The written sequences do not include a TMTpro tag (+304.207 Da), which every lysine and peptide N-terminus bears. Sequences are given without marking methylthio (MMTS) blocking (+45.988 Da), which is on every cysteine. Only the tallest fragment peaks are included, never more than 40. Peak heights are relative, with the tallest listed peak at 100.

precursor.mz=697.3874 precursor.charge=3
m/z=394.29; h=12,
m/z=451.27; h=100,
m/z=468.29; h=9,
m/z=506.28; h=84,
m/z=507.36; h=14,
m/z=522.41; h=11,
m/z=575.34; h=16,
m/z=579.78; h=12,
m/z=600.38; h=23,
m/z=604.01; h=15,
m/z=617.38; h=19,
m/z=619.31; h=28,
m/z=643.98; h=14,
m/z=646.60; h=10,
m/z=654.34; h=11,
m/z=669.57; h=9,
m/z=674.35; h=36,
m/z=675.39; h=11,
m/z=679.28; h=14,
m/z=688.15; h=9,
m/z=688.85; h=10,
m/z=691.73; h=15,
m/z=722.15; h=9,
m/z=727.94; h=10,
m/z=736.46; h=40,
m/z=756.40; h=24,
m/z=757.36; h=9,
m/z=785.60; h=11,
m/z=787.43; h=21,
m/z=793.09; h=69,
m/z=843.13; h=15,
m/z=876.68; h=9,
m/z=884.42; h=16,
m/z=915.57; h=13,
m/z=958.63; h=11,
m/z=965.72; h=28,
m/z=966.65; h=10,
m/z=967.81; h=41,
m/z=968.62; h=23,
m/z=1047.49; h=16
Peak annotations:
506.28,y4
619.31,y5
756.40,y6
884.42,y7
1047.49,y8
575.34,b3
674.35,b4
787.43,b5
915.57,b6
522.41,b7^2
604.01,b8^2
736.46,b10^2
793.09,b11^2
958.63,b14^2
507.36,y4 iso1
675.39,b4 iso1
757.36,y6 iso1
Match: AQAVLQQYQHLPSFR (almost certain)
PTMs: only the fixed ones
Monoisotopic mass: 2089.1393 Da
Error: +0.5 ppm
Bond coverage: 10 of 14
Source protein: Vacuolar protein sorting-associated protein 51 homolog (VPS51, Q9UID3)
Residues: 206-220
Protein's organism: Homo sapiens

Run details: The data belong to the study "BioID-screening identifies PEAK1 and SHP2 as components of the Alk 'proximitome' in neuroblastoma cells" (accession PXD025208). Organism: Homo sapiens. The study used BioID proximity labelling to identify proteins near the receptor tyrosine kinase ALK in neuroblastoma cells. Cells expressing inducible ALK-BirA* fusions were stimulated with ALKAL ligands with or without the ALK inhibitor lorlatinib. Biotinylated proteins were pulled down and quantified by TMT multiplexing. Conditions of this sample: strain: neuroblastoma cell line expressing inducible ALK-BirA*; material: cells; extract: streptavidin pull-down of biotinylated proteins. Protease: trypsin. Fragmentation by CID; spectra measured on Orbitrap Fusion Lumos. Fragment m/z values are accurate only to about 0.5.